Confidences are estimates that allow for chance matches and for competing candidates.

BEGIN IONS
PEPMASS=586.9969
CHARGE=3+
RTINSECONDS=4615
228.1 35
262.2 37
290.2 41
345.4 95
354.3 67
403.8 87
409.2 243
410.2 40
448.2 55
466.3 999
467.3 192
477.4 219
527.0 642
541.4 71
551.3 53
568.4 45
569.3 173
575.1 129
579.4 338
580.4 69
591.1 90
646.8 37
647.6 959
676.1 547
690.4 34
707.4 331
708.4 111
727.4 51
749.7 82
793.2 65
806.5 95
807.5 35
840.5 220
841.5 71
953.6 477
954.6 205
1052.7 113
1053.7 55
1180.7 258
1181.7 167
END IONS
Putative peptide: VN(deam)GGLVGEILVQLGFSR
Confidence in the match: good
Share of listed intensity explained: 92% | Cleavages seen: 10 of 16 | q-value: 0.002 | Precursor neutral mass: 1757.969 Da
Matched peaks: y2 262.2 | y3 409.2 | y4 466.3 | y5 579.4 | y5++ 290.2 | y6 707.4 | y6++ 354.3 | y7 806.5 | y7++ 403.8 | b6 541.4 | b8 727.4 | b9 840.5 | b10 953.6 | b10++ 477.4 | b11 1052.7 | b11++ 527.0 | b12 1180.7 | b12++ 591.1 | b13++ 647.6 | b14++ 676.1 | b15++ 749.7 | b16++ 793.2 | y4-H2O 448.2 | y6-NH3 690.4 | y3 iso1 410.2 | y4 iso1 467.3 | y6 iso1 708.4 | y7 iso1 807.5 | b9 iso1 841.5 | b10 iso1 954.6 | b11 iso1 1053.7 | b12 iso1 1181.7

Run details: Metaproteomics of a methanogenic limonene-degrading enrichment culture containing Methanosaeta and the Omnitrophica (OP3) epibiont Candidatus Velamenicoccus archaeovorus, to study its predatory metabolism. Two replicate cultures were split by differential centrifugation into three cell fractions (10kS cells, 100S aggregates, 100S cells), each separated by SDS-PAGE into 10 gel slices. Sample conditions: run type: fraction series; organism: Methanosaeta and Candidatus Velamenicoccus archaeovorus (enrichment culture); material: cells; medium: methanogenic medium with limonene as carbon source; fraction: gel slice 10. Digestion: trypsin. MS/MS on LTQ Orbitrap Velos, fragmentation by CID. Fragment m/z values are accurate only to about 0.5.